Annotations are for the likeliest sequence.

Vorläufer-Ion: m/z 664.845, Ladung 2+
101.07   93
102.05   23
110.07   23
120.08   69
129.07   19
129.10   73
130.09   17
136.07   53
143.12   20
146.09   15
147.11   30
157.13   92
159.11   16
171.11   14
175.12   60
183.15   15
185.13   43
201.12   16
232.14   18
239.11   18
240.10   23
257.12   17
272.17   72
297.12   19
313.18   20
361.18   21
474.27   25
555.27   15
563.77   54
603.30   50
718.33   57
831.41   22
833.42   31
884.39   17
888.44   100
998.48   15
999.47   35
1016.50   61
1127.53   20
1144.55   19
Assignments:
175.12  y(1)
361.18  y(2)
474.27  y(3)
603.30  y(4)
718.33  y(5)
831.41  y(6)
888.44  y(7)
1016.50  y(8)
1144.55  y(9)
185.13  b(2)
313.18  b(3)
998.48  y(8)-H2O
999.47  y(8)-NH3
1127.53  y(9)-NH3
563.77  y(9)-H2O^2
157.13  a(2)
143.12  internal GL-CO
171.11  internal GL
257.12  internal QQ
101.07  immonium Q
102.05  immonium E
Peptide: ALQQGLDELE[Carbamidomethyl]R (likely)

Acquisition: The biological material was derived from Phaeodactylum tricornutum. Recorded for this sample: material: cells. Enzyme used for proteolysis: trypsin. For these measurements the instrument was Q Exactive Plus.